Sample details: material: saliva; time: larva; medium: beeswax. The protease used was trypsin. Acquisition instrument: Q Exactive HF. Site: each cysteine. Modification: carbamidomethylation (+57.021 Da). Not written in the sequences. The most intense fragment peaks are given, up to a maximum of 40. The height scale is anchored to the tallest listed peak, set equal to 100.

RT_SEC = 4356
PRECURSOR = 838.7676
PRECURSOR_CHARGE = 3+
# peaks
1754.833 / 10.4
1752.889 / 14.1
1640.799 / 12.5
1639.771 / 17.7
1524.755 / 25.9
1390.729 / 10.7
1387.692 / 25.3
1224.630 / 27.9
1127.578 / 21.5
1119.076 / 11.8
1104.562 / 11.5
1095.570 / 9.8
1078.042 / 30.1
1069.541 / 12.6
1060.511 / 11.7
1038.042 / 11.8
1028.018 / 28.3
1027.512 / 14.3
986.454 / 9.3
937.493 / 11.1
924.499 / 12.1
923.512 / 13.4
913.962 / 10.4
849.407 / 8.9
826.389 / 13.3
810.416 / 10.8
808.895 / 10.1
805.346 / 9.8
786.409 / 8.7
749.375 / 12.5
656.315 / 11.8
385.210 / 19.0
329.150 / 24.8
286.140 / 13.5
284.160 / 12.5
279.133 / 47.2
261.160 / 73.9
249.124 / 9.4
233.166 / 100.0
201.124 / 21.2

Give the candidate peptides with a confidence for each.
1. LFVTTTVLDHYETALRDPIFY, 99%

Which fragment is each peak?
233.166 [a2], 261.160 [b2], 1078.042 [y18++], 1028.018 [y17++ 13C], 1224.630 [y10], 1524.755 [y12], 1387.692 [y11], 329.150 [y2], 1127.578 [y19++], 201.124 [int. VT], 1639.771 [y13], 1027.512 [y17++], 923.512 [y7], 1069.541 [y18-NH3++], 1119.076 [y19-NH3++], 810.416 [y6]

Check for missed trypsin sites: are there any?
Missed cleavage count: 1; located after R16.